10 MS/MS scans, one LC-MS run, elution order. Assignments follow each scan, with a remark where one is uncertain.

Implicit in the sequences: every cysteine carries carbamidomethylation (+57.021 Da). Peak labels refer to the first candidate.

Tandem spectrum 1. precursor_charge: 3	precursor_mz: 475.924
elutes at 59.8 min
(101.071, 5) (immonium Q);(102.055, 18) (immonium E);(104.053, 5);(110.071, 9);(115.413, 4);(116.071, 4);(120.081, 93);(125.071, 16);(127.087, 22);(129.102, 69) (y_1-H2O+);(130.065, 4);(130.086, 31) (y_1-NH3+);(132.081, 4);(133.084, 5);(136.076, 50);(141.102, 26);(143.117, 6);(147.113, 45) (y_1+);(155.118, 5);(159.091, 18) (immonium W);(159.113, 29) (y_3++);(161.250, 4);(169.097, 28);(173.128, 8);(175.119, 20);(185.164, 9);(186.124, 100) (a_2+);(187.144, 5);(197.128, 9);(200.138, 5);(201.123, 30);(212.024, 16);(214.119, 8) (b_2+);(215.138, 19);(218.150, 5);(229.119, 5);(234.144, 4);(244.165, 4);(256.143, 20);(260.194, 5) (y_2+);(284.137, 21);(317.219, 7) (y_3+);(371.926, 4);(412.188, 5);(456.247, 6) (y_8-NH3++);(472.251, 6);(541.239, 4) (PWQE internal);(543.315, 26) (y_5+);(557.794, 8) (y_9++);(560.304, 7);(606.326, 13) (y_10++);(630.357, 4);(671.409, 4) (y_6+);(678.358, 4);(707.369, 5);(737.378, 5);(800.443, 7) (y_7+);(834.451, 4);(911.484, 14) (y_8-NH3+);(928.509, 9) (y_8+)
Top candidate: NVPWQEKPEGLK isolated at M+1, probability 99%
Molecular formula: C65H101N17O19; Share of listed intensity explained: 45%; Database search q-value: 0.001

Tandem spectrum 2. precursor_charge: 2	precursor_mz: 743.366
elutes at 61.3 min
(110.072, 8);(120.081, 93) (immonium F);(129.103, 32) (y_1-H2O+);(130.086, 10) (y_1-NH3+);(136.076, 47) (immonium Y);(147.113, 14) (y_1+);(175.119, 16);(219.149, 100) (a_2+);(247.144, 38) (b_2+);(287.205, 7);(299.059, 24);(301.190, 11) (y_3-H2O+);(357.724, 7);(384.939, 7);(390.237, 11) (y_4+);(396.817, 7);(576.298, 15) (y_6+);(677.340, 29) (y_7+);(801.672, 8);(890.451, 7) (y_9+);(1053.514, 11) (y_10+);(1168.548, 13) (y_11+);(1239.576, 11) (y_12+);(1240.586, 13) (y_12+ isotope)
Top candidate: FVADYNVTGEAATK, probability 99%
Molecular formula: C66H100N16O23; Share of listed intensity explained: 84%; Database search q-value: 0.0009

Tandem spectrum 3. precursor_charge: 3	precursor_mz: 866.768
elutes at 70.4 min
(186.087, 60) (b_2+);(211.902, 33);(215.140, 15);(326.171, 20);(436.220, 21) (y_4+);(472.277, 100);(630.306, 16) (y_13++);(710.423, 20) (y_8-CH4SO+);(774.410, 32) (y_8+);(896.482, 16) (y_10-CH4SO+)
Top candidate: GQAPVNKDLATNEEVAADPVAAAM(ox)AK isolated at M+1, probability 55%

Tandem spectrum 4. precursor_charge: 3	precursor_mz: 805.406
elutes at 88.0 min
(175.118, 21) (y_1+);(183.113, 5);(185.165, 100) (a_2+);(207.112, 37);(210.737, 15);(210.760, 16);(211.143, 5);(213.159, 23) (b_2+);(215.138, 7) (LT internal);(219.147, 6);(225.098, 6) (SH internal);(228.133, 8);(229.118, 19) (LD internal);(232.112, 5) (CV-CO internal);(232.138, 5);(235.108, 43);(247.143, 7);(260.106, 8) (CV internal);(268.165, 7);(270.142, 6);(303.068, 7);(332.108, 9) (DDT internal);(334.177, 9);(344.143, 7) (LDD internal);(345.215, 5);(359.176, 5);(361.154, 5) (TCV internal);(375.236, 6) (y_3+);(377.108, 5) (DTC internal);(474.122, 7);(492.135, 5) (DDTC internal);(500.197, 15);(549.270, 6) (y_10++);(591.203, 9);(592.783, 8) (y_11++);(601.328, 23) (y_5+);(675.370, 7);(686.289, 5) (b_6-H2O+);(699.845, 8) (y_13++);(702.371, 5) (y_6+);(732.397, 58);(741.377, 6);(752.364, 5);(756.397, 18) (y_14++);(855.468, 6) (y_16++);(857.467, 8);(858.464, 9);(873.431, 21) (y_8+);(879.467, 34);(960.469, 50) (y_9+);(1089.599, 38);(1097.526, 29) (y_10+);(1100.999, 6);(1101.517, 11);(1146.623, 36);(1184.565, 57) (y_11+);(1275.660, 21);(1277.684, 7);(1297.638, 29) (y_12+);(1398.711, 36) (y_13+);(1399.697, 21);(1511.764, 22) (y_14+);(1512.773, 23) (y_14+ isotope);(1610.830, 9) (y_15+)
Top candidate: VLDDTCVVLTISHSGNTPETVR isolated at M+1, probability 99%
Molecular formula: C101H169N29O37S; Share of listed intensity explained: 55%; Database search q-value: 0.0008

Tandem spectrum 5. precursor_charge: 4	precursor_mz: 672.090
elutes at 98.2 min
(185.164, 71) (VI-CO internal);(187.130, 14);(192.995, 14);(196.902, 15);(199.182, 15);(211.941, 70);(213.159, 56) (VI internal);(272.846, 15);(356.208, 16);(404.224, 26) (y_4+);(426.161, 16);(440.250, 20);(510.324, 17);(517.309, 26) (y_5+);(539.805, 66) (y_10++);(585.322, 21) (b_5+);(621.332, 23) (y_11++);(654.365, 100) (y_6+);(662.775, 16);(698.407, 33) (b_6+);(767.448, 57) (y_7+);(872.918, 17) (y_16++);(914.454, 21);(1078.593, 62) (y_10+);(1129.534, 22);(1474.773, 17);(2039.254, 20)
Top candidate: KLEDVIGPSMQ(deam)GGEYPDVIHLATGR isolated at M+2, probability 90%
Molecular formula: C117H187N31O39S; Share of listed intensity explained: 64%

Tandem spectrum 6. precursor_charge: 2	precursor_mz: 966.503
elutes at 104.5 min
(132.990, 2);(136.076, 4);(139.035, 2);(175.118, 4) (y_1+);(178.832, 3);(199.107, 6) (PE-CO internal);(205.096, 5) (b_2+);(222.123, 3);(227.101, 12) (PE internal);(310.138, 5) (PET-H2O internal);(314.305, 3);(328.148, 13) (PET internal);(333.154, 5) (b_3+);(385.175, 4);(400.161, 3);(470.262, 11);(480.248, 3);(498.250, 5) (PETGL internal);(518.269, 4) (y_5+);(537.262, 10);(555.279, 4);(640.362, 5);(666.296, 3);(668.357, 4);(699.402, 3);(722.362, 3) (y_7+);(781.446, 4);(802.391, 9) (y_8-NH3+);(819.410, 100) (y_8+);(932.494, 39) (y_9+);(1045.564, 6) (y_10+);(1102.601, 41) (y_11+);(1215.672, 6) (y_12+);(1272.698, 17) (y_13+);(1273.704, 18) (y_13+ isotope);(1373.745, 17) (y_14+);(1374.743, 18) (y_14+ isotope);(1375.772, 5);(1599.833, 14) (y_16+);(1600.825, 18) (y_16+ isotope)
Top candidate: FGQPETGLGIIPGFGGTQR, probability 99%
Molecular formula: C87H134N24O26; Share of listed intensity explained: 82%; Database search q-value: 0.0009

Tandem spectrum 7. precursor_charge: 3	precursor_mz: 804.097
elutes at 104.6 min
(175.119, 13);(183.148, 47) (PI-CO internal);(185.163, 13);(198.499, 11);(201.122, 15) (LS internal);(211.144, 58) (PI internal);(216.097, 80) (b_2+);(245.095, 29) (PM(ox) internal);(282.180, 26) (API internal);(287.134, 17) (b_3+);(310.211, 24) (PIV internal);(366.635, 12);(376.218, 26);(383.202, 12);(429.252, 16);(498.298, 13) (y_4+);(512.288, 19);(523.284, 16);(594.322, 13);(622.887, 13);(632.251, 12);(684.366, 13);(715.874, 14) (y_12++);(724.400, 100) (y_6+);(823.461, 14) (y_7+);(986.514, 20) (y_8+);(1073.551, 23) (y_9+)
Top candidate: TNAPIVVGLDPM(ox)LSYVPEHITK, probability 80%; alternatively TNAPIVVGLDP(ox)MLSYVPEHITK, probability 5%

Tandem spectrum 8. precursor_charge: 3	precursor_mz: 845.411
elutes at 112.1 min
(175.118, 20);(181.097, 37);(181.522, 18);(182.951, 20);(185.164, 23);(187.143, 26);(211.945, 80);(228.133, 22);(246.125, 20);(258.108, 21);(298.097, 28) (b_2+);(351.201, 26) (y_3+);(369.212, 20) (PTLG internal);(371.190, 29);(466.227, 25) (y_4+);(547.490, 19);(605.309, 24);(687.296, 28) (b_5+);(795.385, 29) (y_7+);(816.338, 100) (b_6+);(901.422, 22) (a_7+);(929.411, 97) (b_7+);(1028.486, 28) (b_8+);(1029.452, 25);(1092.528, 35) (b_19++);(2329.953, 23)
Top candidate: HCIFEEIVPTLGNTQTDIN(deam)FGK, probability 90%
Molecular formula: C112H172N28O37S; Share of listed intensity explained: 52%; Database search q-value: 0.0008

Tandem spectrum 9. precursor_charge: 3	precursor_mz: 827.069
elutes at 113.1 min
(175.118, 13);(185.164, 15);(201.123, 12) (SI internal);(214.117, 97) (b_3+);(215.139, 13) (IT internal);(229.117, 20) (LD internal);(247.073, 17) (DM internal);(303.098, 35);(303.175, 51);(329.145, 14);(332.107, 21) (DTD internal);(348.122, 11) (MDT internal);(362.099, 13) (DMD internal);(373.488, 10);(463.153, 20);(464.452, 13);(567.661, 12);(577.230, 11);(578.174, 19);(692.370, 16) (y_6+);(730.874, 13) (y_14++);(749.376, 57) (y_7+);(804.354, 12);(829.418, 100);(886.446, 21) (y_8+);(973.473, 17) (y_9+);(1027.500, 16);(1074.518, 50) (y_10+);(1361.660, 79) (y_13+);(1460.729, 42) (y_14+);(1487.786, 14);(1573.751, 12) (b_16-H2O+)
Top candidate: GGVLDMDTDIVSSITSHGPGYLDK isolated at M+2, probability 90%
Molecular formula: C106H169N27O39S; Share of listed intensity explained: 59%; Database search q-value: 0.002

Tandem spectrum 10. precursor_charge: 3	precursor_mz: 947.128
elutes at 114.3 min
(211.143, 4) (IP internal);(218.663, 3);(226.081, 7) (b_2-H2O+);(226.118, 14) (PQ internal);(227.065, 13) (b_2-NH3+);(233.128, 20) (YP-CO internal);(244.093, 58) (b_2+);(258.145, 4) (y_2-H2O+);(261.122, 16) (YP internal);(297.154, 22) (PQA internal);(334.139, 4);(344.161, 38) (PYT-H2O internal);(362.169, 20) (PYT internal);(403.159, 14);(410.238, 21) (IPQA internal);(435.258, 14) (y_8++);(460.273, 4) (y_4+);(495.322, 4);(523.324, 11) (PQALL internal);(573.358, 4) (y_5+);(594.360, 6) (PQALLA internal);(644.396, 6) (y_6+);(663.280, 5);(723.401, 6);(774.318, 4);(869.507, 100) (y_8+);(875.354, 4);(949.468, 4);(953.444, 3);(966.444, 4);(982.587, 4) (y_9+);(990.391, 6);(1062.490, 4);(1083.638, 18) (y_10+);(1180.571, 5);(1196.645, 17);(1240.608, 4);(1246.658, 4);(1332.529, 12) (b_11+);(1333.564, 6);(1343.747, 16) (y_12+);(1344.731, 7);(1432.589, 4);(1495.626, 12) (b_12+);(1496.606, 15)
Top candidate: DQVDDIM(ox)HTFNYPYTIPQALLAEK isolated at M+1, probability 90%
Molecular formula: C128H192N30O41S; Share of listed intensity explained: 78%; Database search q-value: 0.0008

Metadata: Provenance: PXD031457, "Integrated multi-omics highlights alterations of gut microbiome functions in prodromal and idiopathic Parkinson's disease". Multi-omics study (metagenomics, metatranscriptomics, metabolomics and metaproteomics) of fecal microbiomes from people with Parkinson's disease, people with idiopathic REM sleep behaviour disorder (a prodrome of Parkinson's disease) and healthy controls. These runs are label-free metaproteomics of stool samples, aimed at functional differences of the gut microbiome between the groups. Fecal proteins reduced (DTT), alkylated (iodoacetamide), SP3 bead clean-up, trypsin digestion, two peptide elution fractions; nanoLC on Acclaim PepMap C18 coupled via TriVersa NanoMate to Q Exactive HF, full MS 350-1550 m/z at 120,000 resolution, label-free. Sample conditions: organism: human gut metagenome; material: feces. Peptides were generated by digestion with trypsin. The instrument used was Q Exactive HF.